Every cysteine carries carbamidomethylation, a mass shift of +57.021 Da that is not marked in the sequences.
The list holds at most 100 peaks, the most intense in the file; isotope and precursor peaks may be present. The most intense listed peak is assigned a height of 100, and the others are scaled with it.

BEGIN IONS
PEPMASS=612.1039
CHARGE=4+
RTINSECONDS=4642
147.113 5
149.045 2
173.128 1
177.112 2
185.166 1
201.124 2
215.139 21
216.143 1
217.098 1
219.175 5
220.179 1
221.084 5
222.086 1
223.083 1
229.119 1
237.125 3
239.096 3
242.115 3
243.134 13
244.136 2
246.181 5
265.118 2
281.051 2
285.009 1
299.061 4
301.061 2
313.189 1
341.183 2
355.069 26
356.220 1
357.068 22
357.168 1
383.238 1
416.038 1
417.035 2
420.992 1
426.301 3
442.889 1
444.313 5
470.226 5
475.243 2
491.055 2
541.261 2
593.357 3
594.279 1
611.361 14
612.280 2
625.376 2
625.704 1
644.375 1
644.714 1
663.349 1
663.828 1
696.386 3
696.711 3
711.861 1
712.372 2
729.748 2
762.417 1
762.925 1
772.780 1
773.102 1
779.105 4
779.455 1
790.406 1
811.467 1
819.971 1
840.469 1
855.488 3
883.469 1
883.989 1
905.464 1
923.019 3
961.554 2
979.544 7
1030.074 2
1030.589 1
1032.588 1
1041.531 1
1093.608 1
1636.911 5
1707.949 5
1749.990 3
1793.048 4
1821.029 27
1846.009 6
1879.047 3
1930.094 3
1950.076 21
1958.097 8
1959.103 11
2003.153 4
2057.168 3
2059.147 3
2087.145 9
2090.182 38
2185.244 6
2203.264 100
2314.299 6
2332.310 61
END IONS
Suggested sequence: IEISELNRVIQRLQGEIAHVK, probability 99%
Modified residues: none
Elemental formula: C107H185N33O32
Calculated mass: 2444.3863 Da
Error: +0.1 ppm
Matched intensity: 49%
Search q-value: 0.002
Protein: Keratin, type II cytoskeletal 2 epidermal (KRT2, P35908)
Position in protein: 394-414
Protein's organism: Homo sapiens
Precursor neutral mass: 2444.386 Da
Order not fixed by the main ion series: L6-G15, I17-A18
Ion assignments:
| m/z | ion |
|---|---|
| 147.11 | y(1) |
| 173.13 | internal IS-28 |
| 201.12 | internal IS |
| 215.14 | a(2) |
| 216.14 | a(2)+i |
| 243.13 | b(2) |
| 244.14 | b(2)+i |
| 246.18 | y(2) |
| 356.22 | b(3) |
| 383.24 | y(3) |
| 625.38 | y(16)(3+) |
| 1749.99 | b(15) |
| 1879.05 | b(16) |
| 2003.15 | y(17) |
| 2090.18 | y(18) |
| 2185.24 | y(19)-18 |
| 2203.26 | y(19) |
| 2314.30 | y(20)-18 |
| 2332.31 | y(20) |

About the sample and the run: Species: Homo sapiens. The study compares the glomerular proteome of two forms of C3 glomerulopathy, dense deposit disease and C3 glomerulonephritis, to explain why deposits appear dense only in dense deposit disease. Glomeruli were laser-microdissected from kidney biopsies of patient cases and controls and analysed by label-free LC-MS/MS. The sample: material: laser-microdissected glomeruli (FFPE kidney biopsy); clinical group: C3 glomerulonephritis. Proteins were proteolysed with trypsin.